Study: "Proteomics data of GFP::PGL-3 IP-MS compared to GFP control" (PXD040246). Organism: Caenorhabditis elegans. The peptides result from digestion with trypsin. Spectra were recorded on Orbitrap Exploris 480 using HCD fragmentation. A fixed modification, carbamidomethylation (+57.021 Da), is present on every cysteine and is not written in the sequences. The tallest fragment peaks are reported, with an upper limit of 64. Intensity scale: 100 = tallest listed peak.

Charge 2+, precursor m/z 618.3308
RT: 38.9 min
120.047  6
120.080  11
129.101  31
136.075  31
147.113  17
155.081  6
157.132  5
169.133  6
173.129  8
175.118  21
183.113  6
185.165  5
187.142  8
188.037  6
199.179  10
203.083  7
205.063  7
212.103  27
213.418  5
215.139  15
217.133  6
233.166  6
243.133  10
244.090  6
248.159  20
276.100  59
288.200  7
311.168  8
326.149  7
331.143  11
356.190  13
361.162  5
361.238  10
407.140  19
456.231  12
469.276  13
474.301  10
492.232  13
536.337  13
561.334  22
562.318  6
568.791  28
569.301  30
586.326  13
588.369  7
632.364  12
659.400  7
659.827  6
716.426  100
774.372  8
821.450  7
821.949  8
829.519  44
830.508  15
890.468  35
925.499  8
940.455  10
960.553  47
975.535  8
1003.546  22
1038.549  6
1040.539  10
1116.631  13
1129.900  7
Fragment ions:
- y(1)-H2O, 129.101
- y(1), 147.113
- b(3)-CH4SO, 212.103
- y(2), 248.159
- b(3), 276.100
- int. IGAN, 356.190
- y(3), 361.238
- b(4), 407.140
- p-CH4SO^2+, 586.326
- y(5), 588.369
- y(6), 659.400
- y(7), 716.426
- y(8), 829.519
- y(9), 960.553
Proposed peptide: AGM(+15.99)MIGANLITK, very strong
PTMs: oxidation on M3 | Formula: C52H94N14O16S2 | Theoretical neutral mass: 1234.6414 Da | Matched intensity: 43% | Bond coverage: 8 of 11 | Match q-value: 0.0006 | Protein: Succinate--CoA ligase [ADP-forming] subunit beta, mitochondrial (suca-1, P53588) | Location: 103-114 | Protein's organism: Caenorhabditis elegans | Order not fixed by the main ion series: A1-M3, N8-L9